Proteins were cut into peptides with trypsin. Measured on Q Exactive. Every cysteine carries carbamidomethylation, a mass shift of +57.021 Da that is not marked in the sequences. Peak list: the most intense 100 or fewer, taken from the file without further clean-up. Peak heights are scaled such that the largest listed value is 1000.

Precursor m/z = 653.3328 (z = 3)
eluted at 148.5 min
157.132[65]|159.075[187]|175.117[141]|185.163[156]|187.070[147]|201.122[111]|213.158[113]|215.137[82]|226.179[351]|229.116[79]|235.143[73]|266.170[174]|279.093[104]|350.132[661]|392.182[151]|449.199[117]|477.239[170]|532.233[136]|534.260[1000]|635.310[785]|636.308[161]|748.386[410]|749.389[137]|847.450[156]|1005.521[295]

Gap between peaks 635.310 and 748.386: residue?
The difference is 113.076, which corresponds to leucine or isoleucine (L/I), residue mass 113.084.

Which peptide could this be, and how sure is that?
DAYVIDYISAVLTGGASSR
Certainty: 99%

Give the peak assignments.
159.075: a2; 175.117: y1; 185.163: int VI-CO; 187.070: b2; 201.122: int IS; 213.158: int VI; 215.137: int LT; 229.116: int ID; 279.093: int DY; 350.132: b3; 392.182: int IDY; 449.199: b4; 477.239: y5; 534.260: y6; 635.310: y7; 636.308: y7 iso1; 748.386: y8; 749.389: y8 iso1; 847.450: y9; 1005.521: y11